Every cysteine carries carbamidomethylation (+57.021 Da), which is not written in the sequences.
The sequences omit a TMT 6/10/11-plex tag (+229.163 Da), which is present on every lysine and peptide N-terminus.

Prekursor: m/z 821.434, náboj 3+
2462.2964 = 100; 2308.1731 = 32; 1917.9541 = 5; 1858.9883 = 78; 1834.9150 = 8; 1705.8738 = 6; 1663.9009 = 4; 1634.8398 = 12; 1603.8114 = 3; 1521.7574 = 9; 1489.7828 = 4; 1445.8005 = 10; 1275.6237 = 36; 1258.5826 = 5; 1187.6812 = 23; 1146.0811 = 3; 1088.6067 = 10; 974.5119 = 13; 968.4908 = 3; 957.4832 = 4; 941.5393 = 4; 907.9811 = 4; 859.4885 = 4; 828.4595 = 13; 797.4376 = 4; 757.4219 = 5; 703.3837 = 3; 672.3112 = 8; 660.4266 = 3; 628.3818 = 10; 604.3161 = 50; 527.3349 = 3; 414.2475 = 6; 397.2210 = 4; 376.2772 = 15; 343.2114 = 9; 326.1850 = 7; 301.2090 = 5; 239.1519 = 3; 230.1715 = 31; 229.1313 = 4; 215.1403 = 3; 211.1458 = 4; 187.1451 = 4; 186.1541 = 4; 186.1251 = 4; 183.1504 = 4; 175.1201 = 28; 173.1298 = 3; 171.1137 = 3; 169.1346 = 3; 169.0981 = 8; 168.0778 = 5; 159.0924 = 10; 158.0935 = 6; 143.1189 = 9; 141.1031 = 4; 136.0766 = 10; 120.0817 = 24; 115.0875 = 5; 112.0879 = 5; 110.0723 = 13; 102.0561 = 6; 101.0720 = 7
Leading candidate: ATSDVRDWDVFLAETIAPAR [0.99]
Chemical formula: C107[13C]4H173N28[15N]O34
Share of listed intensity explained: 78%
Cleavages seen: 15 of 19
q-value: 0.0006
Precursor neutral mass: 2461.280 Da
Order taken from the database: T2-D4, W8-D9, P18-A19
Assigned peaks:
2462.2964 = 100 <p>; 2308.1731 = 32 <?>; 1917.9541 = 5 <b(15)-H2O>; 1858.9883 = 78 <y(16)>; 1834.9150 = 8 <b(14)>; 1705.8738 = 6 <b(13)>; 1663.9009 = 4 <?>; 1634.8398 = 12 <b(12)>; 1603.8114 = 3 <y(14)>; 1521.7574 = 9 <b(11)>; 1489.7828 = 4 <?>; 1445.8005 = 10 <?>; 1275.6237 = 36 <b(9)>; 1258.5826 = 5 <b(9)-NH3>; 1187.6812 = 23 <y(11)>; 1146.0811 = 3 <?>; 1088.6067 = 10 <y(10)>; 974.5119 = 13 <b(7)>; 968.4908 = 3 <b(15)(2+)>; 957.4832 = 4 <b(7)-NH3>; 941.5393 = 4 <y(9)>; 907.9811 = 4 <?>; 859.4885 = 4 <b(6)>; 828.4595 = 13 <y(8)>; 797.4376 = 4 <?>; 757.4219 = 5 <y(7)>; 703.3837 = 3 <b(5)>; 672.3112 = 8 <?>; 660.4266 = 3 <?>; 628.3818 = 10 <y(6)>; 604.3161 = 50 <b(4)>; 527.3349 = 3 <y(5)>; 414.2475 = 6 <y(4)>; 397.2210 = 4 <y(4)-NH3>; 376.2772 = 15 <?>; 343.2114 = 9 <y(3)>; 326.1850 = 7 <y(3)-NH3>; 301.2090 = 5 <b(1)>; 239.1519 = 3 <?>; 230.1715 = 31 <tag ion>; 229.1313 = 4 <y(2)-NH3>; 215.1403 = 3 <internal TI>; 211.1458 = 4 <?>; 187.1451 = 4 <internal TI-CO>; 186.1541 = 4 <?>; 186.1251 = 4 <?>; 183.1504 = 4 <?>; 175.1201 = 28 <y(1)>; 173.1298 = 3 <?>; 171.1137 = 3 <?>; 169.1346 = 3 <?>; 169.0981 = 8 <internal AP>; 168.0778 = 5 <?>; 159.0924 = 10 <immonium W>; 158.0935 = 6 <y(1)-NH3>; 143.1189 = 9 <?>; 141.1031 = 4 <internal AP-CO>; 136.0766 = 10 <?>; 120.0817 = 24 <immonium F>; 115.0875 = 5 <?>; 112.0879 = 5 <immonium R-NH3>; 110.0723 = 13 <?>; 102.0561 = 6 <immonium E>; 101.0720 = 7 <?>

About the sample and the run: Organism of origin: Cupriavidus necator H16. Cells lysed in urea or heated over a 30–100 °C gradient then lysed; tryptic digestion, TMT-10plex labelling for thermal profiling; nano-LC C18, 300 min gradient; Q Exactive positive mode, top-12 DDA HCD; MaxQuant search. Experimental condition: strain: H16; material: cells. Cleaved with trypsin. Tandem mass spectra were obtained on Q Exactive. Where isotope peaks gave a fragment's charge, it was converted to its singly charged m/z.